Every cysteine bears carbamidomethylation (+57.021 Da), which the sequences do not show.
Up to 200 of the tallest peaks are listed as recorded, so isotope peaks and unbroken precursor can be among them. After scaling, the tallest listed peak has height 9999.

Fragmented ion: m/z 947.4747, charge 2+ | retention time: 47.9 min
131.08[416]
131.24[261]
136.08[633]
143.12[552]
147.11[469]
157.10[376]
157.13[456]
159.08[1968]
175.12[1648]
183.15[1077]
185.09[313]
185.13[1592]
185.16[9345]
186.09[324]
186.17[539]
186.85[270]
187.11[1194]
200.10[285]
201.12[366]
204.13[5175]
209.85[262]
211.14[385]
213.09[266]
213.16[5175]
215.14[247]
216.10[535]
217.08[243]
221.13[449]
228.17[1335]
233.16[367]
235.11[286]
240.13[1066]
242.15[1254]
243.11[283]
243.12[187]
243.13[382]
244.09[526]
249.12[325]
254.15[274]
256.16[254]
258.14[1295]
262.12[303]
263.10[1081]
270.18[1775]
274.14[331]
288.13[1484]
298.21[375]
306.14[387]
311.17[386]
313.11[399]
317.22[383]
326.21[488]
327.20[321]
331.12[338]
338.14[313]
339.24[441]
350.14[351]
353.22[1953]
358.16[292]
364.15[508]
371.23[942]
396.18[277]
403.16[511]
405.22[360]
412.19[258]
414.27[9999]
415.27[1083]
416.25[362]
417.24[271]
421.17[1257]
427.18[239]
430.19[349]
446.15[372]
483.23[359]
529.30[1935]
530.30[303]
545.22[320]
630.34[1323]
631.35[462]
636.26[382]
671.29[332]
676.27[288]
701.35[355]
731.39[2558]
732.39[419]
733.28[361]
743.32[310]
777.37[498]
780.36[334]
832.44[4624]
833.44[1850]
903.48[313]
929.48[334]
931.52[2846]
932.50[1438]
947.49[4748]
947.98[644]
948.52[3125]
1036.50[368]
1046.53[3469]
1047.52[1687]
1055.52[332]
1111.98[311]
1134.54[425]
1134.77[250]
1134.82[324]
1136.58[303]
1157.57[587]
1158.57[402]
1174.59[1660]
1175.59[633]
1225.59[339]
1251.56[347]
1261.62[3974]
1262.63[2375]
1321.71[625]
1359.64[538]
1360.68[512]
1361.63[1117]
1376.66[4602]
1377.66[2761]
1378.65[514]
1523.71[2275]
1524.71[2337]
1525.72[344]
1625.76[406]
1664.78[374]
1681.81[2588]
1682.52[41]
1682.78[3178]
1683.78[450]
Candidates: no confident match
Neutral mass: 1892.935 Da

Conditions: The sample was prepared from Phaeodactylum tricornutum. The digestion used trypsin. Instrument: Q Exactive Plus.